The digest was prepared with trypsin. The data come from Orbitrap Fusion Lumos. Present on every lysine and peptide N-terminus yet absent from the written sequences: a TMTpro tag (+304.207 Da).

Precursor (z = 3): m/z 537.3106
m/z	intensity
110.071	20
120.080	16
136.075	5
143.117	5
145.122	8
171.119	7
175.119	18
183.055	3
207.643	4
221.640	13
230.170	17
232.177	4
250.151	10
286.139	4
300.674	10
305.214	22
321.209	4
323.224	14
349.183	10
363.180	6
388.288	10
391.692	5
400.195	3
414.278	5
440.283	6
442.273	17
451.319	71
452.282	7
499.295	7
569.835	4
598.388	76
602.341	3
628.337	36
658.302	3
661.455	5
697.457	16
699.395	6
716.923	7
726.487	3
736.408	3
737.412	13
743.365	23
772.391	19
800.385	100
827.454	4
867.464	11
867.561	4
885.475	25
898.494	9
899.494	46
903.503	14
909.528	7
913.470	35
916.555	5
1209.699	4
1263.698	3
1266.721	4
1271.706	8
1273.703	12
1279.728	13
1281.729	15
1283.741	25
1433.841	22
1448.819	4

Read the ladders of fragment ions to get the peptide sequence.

Given a precursor m/z of 537.3106 and a charge of 3+, the neutral mass equals 1608.910 Da.

y ions read from the C-terminal end; the starting point is water plus a proton (19.018):
y1 451.319: +432.301 = K(+304.21)
y2 598.388: +147.069 = F
y3 697.457: +99.069 = V
y5 867.561: +170.104 = a mass that would fit A + V, or G + L/I
From the last y ion up to MH+: 742.36 = residues not identified by this step

Starting from a proton (1.007), the b series reads from the N-terminus:
b1 442.273: +441.266 = H with the terminal +304.21
b2 499.295: +57.022 = G
b3 628.337: +129.042 = E
b4 743.365: +115.028 = maybe D
b5 800.385: +57.020 = G
b6 913.470: +113.085 = L/I
Step from the last b ion to MH+ less water: 678.44 = residues not identified by this step

What the steps support is HGE{115.028}GLVFK; they leave the rest open. Leu and Ile weigh the same, so both are written L.

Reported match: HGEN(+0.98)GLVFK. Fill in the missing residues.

115.028 = N(+0.98) (calculated 115.027)
The peptide's calculated mass is 1608.912 Da.

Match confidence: confident, 99%
Marked peaks: y1 (451.32) | y2 (598.39) | y3 (697.46) | y5 (867.56) | b1 (442.27) | b1^2 (221.64) | b2 (499.30) | b2^2 (250.15) | b3 (628.34) | b4 (743.37) | b5 (800.39) | b6 (913.47) | b4-H2O^2 (363.18) | b5-H2O^2 (391.69) | a1 (414.28) | a5 (772.39) | a6 (885.48) | int N(+0.98)GL (286.14) | Imm-H (110.07) | Imm-F (120.08) | whole tag (305.21)